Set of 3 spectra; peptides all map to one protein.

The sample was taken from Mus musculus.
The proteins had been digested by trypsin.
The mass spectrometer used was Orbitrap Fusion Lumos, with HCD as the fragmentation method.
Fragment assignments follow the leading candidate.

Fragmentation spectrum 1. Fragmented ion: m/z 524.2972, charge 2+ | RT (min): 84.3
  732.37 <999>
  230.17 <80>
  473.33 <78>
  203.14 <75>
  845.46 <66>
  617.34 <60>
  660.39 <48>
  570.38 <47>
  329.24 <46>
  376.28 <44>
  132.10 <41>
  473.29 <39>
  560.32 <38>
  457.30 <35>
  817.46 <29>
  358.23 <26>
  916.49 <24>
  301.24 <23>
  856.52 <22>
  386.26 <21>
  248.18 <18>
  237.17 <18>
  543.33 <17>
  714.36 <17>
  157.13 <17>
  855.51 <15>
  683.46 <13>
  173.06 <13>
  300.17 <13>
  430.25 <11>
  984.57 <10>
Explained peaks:
m/z 132.10: y1 +L
m/z 203.14: y2 +A
m/z 329.24: b1 +(tmt)-V
m/z 386.26: b2 +G
m/z 473.29: b3 +S
m/z 560.32: b4 +S
m/z 617.34: b5 +G
m/z 732.37: b6 +D
m/z 845.46: b7 +I
m/z 916.49: b8 +A
m/z 714.36: b6-H2O
m/z 301.24: a1
m/z 817.46: a7
m/z 173.06: GD internal
m/z 230.17: tag ion
Possible sequences: {"(tmt)-VGSSGDIAL": 0.99}

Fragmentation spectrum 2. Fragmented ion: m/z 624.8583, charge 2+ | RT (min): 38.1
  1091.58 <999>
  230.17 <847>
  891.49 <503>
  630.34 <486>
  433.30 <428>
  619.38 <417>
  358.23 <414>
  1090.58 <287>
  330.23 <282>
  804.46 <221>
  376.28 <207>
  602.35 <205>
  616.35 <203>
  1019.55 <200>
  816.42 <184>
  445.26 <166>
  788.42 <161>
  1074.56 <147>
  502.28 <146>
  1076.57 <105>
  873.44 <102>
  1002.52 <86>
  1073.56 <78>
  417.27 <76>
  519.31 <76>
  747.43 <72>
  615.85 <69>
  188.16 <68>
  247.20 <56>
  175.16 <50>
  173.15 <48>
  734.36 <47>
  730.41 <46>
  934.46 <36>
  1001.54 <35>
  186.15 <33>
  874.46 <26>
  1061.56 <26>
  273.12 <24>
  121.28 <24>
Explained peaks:
m/z 376.28: y1 +K(tmt)
m/z 433.30: y2 +G
m/z 619.38: y3 +W
m/z 747.43: y4 +Q
m/z 804.46: y5 +G
m/z 891.49: y6 +S
m/z 358.23: b1 +(tmt)-Q
m/z 445.26: b2 +S
m/z 502.28: b3 +G
m/z 630.34: b4 +Q
m/z 816.42: b5 +W
m/z 873.44: b6 +G
m/z 602.35: y3-NH3
m/z 730.41: y4-NH3
m/z 874.46: y6-NH3
m/z 330.23: a1
m/z 417.27: a2
m/z 788.42: a5
m/z 615.85: precursor-H2O(2+)
m/z 616.35: precursor-NH3(2+)
m/z 273.12: SGQ internal
m/z 230.17: tag ion
Possible sequences: {"(tmt)-QSGQWGK(tmt)": 0.99}

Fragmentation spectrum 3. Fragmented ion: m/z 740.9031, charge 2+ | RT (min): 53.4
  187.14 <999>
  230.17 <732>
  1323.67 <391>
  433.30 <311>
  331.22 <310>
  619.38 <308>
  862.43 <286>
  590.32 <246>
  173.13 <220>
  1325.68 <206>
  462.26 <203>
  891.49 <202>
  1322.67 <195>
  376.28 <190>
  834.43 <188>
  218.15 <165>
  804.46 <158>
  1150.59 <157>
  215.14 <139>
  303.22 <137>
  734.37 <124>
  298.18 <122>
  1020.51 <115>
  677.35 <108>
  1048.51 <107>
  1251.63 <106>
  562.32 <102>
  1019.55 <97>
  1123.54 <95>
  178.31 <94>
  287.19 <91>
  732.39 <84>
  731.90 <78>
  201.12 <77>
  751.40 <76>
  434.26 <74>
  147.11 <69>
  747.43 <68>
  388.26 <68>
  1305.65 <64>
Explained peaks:
m/z 376.28: y1 +K(tmt)
m/z 433.30: y2 +G
m/z 619.38: y3 +W
m/z 747.43: y4 +Q
m/z 804.46: y5 +G
m/z 891.49: y6 +S
m/z 1019.55: y7 +Q
m/z 1150.59: y8 +M
m/z 331.22: b1 +(tmt)-T
m/z 462.26: b2 +M
m/z 590.32: b3 +Q
m/z 677.35: b4 +S
m/z 734.37: b5 +G
m/z 862.43: b6 +Q
m/z 1048.51: b7 +W
m/z 303.22: a1
m/z 434.26: a2
m/z 562.32: a3
m/z 834.43: a6
m/z 1020.51: a7
m/z 731.90: precursor-H2O(2+)
m/z 732.39: precursor-NH3(2+)
m/z 230.17: tag ion
Possible sequences: {"(tmt)-TMQSGQWGK(tmt)": 0.99}

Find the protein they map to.
Galectin-4 (Lgals4, Q8K419).

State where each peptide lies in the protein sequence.
TMQSGQWGK (78-86), QSGQWGK (80-86), VGSSGDIAL (231-239).

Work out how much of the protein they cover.
Coverage 6% (18/326 residues).